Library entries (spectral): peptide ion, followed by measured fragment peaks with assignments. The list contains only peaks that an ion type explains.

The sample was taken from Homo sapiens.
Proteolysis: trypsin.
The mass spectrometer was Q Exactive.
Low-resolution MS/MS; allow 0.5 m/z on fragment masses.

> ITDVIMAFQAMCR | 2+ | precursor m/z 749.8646
[215.0,7] (b2)
[401.2,19] (a4)
[409.4,18] (y3)
[480.2,51] (y4)
[524.4,11] (b5-18)
[542.6,9] (b5)
[585.3,11] (y10^2+)
[608.4,27] (y5)
[744.4,20] (b7)
[826.7,74] (y7)
[891.3,39] (b8)
[957.7,100] (y8)
[1019.5,29] (b9)
[1070.5,45] (y9)
[1090.7,31] (b10)
[1203.6,7] (b11-18)
[1221.6,42] (b11)
[1324.5,10] (b12)
Match probability: 0.99

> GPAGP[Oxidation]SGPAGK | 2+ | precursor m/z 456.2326
[129.0,3] (y1-18)
[155.2,17] (b2)
[275.0,8] (y3)
[315.3,11] (y7^2+)
[396.1,15] (b5)
[465.1,10] (b6-18)
[483.1,8] (b6)
[516.4,5] (y6)
[686.1,11] (y8)
[757.6,100] (y9)
Match probability: 0.90